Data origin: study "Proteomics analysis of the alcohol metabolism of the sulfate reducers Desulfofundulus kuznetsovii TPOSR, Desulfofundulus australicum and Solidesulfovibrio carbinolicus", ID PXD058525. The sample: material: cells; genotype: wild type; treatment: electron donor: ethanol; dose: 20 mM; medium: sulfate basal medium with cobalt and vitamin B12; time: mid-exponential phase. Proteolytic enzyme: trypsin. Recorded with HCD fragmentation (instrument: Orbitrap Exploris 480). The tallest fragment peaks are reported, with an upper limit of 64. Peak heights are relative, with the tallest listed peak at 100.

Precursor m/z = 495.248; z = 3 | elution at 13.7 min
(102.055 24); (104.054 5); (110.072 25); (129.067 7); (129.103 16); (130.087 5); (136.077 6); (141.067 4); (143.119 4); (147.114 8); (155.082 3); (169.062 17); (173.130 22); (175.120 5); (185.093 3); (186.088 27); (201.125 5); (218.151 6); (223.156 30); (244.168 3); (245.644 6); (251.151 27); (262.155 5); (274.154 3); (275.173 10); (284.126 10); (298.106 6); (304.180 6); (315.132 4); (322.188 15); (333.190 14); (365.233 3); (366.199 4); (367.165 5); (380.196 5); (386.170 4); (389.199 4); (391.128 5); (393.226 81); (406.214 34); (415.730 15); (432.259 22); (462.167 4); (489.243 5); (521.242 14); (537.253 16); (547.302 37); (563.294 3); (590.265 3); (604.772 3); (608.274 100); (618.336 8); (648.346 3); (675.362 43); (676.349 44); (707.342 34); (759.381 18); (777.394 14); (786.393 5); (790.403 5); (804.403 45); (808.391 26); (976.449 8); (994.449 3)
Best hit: HIAAPGETVSDMGAK
Conf.: very strong, 99%
Mods: none
Theoretical neutral mass: 1482.7137 Da
Explained intensity: 70%
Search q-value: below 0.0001
Order not fixed by the main ion series: H1-I2
Peak assignments:
| m/z | ion |
|---|---|
| 102.055 | Imm-E |
| 104.054 | Imm-M |
| 110.072 | Imm-H |
| 129.067 | int(GA) |
| 129.103 | y1-H2O |
| 130.087 | y1-NH3 |
| 147.114 | y1 |
| 155.082 | int(PG) |
| 201.125 | y2-NH3 |
| 218.151 | y2 |
| 223.156 | a2 |
| 245.644 | b5++ |
| 251.151 | b2 |
| 274.154 | b6++ |
| 275.173 | y3 |
| 284.126 | int(PGE) |
| 304.180 | b3-H2O |
| 322.188 | b3 |
| 365.233 | a4 |
| 380.196 | b8-H2O++ |
| 389.199 | b8++ |
| 391.128 | int(SDMG) |
| 393.226 | b4 |
| 406.214 | y4 |
| 489.243 | precursor-H2O+++ |
| 521.242 | y5 |
| 537.253 | y11-H2O++ |
| 547.302 | b6 |
| 590.265 | y6-H2O |
| 608.274 | y6 |
| 648.346 | a7 |
| 676.349 | b7 |
| 707.342 | y7 |
| 759.381 | b8-H2O |
| 777.394 | b8 |
| 808.391 | y8 |
| 976.449 | y10-H2O |
| 994.449 | y10 |